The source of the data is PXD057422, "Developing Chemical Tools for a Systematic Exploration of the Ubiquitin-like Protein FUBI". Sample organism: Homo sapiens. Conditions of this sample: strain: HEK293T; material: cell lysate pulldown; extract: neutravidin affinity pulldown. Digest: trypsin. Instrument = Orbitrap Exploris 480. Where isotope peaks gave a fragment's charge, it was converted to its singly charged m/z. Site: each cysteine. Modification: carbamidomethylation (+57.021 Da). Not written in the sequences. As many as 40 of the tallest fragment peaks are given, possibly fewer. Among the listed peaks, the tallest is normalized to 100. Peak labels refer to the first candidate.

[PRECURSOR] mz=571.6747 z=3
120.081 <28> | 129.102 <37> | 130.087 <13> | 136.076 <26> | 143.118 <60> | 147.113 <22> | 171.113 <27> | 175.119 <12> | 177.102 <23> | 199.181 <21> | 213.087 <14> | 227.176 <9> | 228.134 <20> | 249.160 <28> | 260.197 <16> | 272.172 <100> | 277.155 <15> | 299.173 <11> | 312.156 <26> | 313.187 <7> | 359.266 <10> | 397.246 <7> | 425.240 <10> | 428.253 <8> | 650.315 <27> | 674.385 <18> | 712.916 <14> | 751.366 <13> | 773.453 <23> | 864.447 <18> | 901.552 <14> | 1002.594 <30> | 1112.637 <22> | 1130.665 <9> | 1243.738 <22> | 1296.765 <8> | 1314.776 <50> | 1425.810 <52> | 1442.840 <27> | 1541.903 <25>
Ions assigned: 147.113 -> y1 +K, 260.197 -> y2 +L, 674.385 -> y6, 773.453 -> y7 +V, 901.552 -> y8 +K, 1002.594 -> y9 +T, 1130.665 -> y10 +Q, 1243.738 -> y11 +L, 1314.776 -> y12 +A, 1442.840 -> y13 +Q, 1541.903 -> y14 +V, 171.113 -> b2 +GL, 129.102 -> y1-H2O, 130.087 -> y1-NH3, 428.253 -> y4-NH3, 1112.637 -> y10-H2O, 1296.765 -> y12-H2O, 1425.810 -> y13-NH3, 712.916 -> y13-H2O(2+), 143.118 -> a2, 228.134 -> int(VQ), 299.173 -> int(VQA), 313.187 -> int(QAL)
Proposed sequence: GLVQALQTKVTQQGLK with an M+1 precursor [confident, 99%]
Elemental formula: C75H134N22O23
Theoretical neutral mass: 1710.9992 Da
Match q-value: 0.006
Measured neutral mass: 1712.002 Da (M+1 peak)
Stretches of unproven order: G1-L2, T11-G14